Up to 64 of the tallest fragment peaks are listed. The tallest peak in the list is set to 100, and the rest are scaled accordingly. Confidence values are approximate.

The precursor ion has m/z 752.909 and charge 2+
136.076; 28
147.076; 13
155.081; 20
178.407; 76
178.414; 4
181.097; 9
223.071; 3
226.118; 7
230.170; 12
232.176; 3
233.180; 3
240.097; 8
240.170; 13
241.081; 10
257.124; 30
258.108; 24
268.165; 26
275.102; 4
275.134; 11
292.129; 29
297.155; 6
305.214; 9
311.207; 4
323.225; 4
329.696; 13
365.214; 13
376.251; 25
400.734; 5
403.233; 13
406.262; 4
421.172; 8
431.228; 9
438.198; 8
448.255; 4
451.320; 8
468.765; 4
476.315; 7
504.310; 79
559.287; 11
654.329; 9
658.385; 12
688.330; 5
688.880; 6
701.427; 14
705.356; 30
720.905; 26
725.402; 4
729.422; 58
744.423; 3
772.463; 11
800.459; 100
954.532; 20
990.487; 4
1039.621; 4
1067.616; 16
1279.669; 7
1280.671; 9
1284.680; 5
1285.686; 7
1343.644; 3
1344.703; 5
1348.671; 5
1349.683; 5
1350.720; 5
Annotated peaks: y(1) +Q 147.076 | y(2) +Q 275.134 | y(3) +Y 438.198 | y(6) +PGI 705.356 | b(1) +[TMTpro]-A 376.251 | b(2) +Q 504.310 | b(4) +PG 658.385 | b(5) +A 729.422 | b(6) +A 800.459 | b(8) +PG 954.532 | b(9) +I 1067.616 | y(2)-H2O 257.124 | y(2)-NH3 258.108 | y(3)-NH3 421.172 | y(6)-NH3 688.330 | a(2) 476.315 | a(5) 701.427 | a(6) 772.463 | a(9) 1039.621 | internal-PG 155.081 | internal-QP 226.118 | internal-PGI 268.165 | internal-YQ 292.129 | internal-PGAA 297.155 | internal-PGIY 431.228 | internal-PGIYQ 559.287 | imm Y 136.076 | intact tag 305.214
Candidates:
1) [TMTpro]-AQPGAAPGIYQQ, 99%
Modified residues: a TMTpro tag on the N-terminus | Formula: C61[13C]7H106N16[15N]2O20 | Calculated monoisotopic mass: 1503.8006 Da | Organism: Homo sapiens | Precursor neutral mass: 1503.803 Da | Specificity: one end was not made by the enzyme | Residues the ladder does not order: P3-G4, P7-G8

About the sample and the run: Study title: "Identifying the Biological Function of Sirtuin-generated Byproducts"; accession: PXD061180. Species of origin: Homo sapiens. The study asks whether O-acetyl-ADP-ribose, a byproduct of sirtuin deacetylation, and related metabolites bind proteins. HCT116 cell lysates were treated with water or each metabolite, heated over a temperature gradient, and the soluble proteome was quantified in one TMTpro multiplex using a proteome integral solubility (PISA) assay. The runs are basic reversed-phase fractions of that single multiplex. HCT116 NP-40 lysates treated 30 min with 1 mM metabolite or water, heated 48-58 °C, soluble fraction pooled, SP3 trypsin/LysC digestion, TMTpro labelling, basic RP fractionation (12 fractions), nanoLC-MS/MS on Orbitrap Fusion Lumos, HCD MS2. The sample: strain: HCT116; material: cell lysate; extract: soluble fraction after 48-58 °C heat gradient; multiplexed treatments: water control, O-acetyl-ADP-ribose, ADP-ribose, nicotinamide, NAD, AMP (1 mM each). Proteins were subjected to digestion with trypsin. Acquired on Orbitrap Fusion Lumos with HCD.